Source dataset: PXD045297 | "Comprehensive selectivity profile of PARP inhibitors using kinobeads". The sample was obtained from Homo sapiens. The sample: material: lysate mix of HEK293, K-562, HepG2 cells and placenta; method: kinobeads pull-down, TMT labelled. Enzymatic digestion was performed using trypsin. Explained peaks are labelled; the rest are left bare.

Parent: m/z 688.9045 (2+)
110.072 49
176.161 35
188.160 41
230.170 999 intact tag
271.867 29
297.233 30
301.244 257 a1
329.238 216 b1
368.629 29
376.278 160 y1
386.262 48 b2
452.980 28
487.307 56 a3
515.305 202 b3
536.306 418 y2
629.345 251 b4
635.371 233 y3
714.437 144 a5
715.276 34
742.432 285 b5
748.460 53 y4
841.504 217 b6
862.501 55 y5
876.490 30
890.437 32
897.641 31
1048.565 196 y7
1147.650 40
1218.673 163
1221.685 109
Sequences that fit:
1. [TMT6plex]-VGENLVC[Carbamidomethyl]K[TMT6plex]	firm, 99%
Mods: a TMT 6/10/11-plex tag on the N-terminus, carbamidomethylation on C7 and a TMT 6/10/11-plex tag on K8
Precursor mass error: +3.3 ppm
Bonds covered: 7 of 7
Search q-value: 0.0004
Peptide ends: one end was not made by the enzyme